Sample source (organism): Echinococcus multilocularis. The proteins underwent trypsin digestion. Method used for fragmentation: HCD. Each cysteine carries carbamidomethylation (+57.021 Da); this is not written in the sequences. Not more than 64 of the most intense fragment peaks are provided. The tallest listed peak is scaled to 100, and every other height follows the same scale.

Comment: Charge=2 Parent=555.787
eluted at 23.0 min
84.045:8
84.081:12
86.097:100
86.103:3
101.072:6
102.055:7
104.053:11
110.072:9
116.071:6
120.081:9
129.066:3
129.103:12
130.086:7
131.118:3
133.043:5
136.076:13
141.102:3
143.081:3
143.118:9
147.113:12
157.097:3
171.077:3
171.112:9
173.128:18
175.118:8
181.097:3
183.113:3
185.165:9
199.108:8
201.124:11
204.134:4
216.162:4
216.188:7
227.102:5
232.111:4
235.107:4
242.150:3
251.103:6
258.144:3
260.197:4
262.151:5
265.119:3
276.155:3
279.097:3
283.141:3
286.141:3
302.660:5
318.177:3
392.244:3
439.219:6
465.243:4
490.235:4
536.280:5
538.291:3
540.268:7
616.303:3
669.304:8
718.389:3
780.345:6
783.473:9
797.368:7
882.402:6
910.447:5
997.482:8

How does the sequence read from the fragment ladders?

A neutral mass of 1109.559 Da follows from the precursor at m/z 555.787 with charge 2+.

y series, C-terminal end first, starting from the mass of water plus a proton (19.018):
y1 147.113: +128.095 = K
y2 276.155: +129.042 = E
y3 439.219: +163.064 = Y
y4 540.268: +101.049 = T
y5 669.304: +129.036 = E
y6 797.368: +128.064 = Q
y7 910.447: +113.079 = L/I
y8 997.482: +87.035 = S
From the final y ion to the whole peptide (MH+): 113.08 = L/I

For the matched peptide, ISLQETYEK, the calculated mass is 1109.560 Da. These steps cannot tell L from I.

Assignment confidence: near certain
Peaks accounted for:
| m/z | ion |
|---|---|
| 84.045 | imm E-H2O |
| 84.081 | imm K-NH3 |
| 86.097 | imm L/I |
| 101.072 | imm Q |
| 102.055 | imm E |
| 129.103 | y1-H2O+ |
| 130.086 | y1-NH3+ |
| 136.076 | imm Y |
| 147.113 | y1+ |
| 173.128 | a2+ |
| 183.113 | b2-H2O+ |
| 201.124 | b2+ |
| 242.150 | internal LQ |
| 258.144 | y2-H2O+ |
| 265.119 | internal TY |
| 276.155 | y2+ |
| 439.219 | y3+ |
| 490.235 | y8-H2O++ |
| 540.268 | y4+ |
| 669.304 | y5+ |
| 780.345 | y6-NH3+ |
| 797.368 | y6+ |
| 910.447 | y7+ |
| 997.482 | y8+ |